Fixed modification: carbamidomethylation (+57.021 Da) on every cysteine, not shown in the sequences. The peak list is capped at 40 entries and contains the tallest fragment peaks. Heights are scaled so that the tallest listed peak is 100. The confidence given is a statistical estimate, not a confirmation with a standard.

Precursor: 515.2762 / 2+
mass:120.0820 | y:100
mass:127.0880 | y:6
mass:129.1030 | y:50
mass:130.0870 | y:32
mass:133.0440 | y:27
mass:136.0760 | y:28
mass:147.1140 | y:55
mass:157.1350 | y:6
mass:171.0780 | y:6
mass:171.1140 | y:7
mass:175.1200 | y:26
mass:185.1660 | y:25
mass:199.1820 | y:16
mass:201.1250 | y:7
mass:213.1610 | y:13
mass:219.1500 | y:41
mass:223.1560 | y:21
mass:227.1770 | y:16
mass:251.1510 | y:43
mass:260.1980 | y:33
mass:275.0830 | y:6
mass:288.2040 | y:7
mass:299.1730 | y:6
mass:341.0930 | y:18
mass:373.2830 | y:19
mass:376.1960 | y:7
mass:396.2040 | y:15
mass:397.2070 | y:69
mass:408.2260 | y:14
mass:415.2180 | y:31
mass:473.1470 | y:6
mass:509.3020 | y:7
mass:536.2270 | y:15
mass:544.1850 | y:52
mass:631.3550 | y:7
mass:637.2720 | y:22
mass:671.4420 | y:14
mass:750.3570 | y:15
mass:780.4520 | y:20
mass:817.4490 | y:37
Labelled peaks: 147.11 y1 +K, 260.20 y2 +L, 373.28 y3 +L, 671.44 y6 +NAL, 473.15 b4, 544.19 b5 +A, 129.10 y1-18, 130.09 y1-17, 341.09 b3-18, 171.08 a2, 299.17 NAL internal, 133.04 imm(C(cam))
Sequence: [Gln->pyro-Glu]-QSCNALLLK (high)
Mods: cyclisation to pyroglutamate on the N-terminus | Monoisotopic mass: 1028.5325 Da | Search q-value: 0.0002 | Precursor neutral mass: 1028.538 Da

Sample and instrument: Source species: Arabidopsis thaliana. Sample details: strain: Col-0; genotype: wild type; material: seedlings (cotyledons); treatment: lincomycin; time: 6 days after sowing; extract: soluble protein fraction. Digestion of the proteins employed trypsin. MS used: Q Exactive.